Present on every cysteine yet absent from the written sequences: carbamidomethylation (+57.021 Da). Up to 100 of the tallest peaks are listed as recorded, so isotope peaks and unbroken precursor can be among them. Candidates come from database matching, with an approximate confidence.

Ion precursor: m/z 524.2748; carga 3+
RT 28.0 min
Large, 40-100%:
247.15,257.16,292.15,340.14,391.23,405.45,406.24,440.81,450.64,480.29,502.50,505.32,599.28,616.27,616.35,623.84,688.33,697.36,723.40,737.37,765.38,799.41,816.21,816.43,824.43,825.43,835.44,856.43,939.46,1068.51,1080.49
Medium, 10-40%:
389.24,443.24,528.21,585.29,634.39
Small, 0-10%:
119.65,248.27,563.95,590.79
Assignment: YKVLQDSYNALEK
Confidence: very likely
Other contenders: none
Modified residues: none | Precursor mass error: -0.8 ppm | Explained intensity: 15% | Cleavages seen: 4 of 12 | Observed mass: 1569.803 Da
Matched peaks: 816.43 [b7-H2O]; 824.43 [y7]; 939.46 [y8]; 825.43 [y7+i]; 391.23 [b3]; 389.24 [y3]; 590.79 [y10²⁺]

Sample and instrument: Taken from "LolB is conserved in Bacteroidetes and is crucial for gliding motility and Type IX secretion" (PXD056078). Sample from Flavobacterium johnsoniae. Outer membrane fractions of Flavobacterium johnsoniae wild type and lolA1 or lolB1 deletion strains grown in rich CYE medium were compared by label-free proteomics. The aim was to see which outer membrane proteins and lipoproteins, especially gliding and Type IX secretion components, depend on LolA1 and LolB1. Digestion was done with trypsin. Run on timsTOF Pro.